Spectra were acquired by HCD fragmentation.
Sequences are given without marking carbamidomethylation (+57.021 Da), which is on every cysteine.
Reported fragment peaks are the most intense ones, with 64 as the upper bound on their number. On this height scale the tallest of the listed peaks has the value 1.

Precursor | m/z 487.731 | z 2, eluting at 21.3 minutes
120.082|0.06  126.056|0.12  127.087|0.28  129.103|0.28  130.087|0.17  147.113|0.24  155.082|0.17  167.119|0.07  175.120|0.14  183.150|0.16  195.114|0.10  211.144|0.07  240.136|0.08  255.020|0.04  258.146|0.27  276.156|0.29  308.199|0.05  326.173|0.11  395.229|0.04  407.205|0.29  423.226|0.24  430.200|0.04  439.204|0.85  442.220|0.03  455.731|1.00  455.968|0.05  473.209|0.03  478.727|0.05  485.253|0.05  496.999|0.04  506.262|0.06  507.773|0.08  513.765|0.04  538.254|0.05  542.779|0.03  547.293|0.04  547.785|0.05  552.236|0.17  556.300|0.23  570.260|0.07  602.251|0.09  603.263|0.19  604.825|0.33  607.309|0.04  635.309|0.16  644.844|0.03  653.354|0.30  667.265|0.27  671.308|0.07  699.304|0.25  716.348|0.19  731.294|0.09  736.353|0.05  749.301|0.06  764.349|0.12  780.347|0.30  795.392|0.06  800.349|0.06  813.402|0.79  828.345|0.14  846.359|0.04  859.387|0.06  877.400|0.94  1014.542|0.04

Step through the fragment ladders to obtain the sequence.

The neutral mass is 973.447 Da for the 2+ precursor at m/z 487.731.

Reading from the C-terminal end, the y series starts at water plus a proton (19.018):
y1 147.113: +128.095 = K
y2 276.156: +129.043 = E
y4 552.236: +276.080 = a gap, perhaps E + M(+15.99)
y5 667.265: +115.029 = D
y6 780.347: +113.082 = L/I
y7 877.400: +97.053 = P
From the final y ion to the whole peptide (MH+): 97.05 = P

b series, N-terminal end first, starting from the mass of a proton (1.007):
b2 195.114: +194.107 = a gap consistent with P + P
b3 308.199: +113.085 = L/I
b4 423.226: +115.027 = D
b5 570.260: +147.034 = M(+15.99)
b6 699.304: +129.044 = E
b7 828.345: +129.041 = E
Final b -> MH+ less water: 128.10 = K

The matching peptide is PPLDM[Oxidation]EEK; 973.443 Da is its calculated mass. The ladders do not distinguish L from I.

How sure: confident, 99%
Marked peaks: 129.10 -> y1-H2O, 130.09 -> y1-NH3, 147.11 -> y1, 167.12 -> a2, 183.15 -> internal PL-CO, 195.11 -> b2, 211.14 -> internal PL, 258.15 -> y2-H2O, 276.16 -> y2, 308.20 -> b3, 326.17 -> internal PLD, 395.23 -> a4, 407.21 -> y7-CH4SO++, 423.23 -> b4, 430.20 -> y7-H2O++, 439.20 -> y7++, 455.73 -> precursor-CH4SO++, 473.21 -> internal PLDM[Oxidation], 478.73 -> precursor-H2O++, 506.26 -> b5-CH4SO, 552.24 -> y4, 570.26 -> b5, 602.25 -> internal PLDM[Oxidation]E, 603.26 -> y5-CH4SO, 635.31 -> b6-CH4SO, 667.27 -> y5, 671.31 -> a6, 699.30 -> b6, 716.35 -> y6-CH4SO, 731.29 -> internal PLDM[Oxidation]EE, 764.35 -> b7-CH4SO, 780.35 -> y6, 800.35 -> a7, 813.40 -> y7-CH4SO, 828.35 -> b7, 859.39 -> y7-H2O, 877.40 -> y7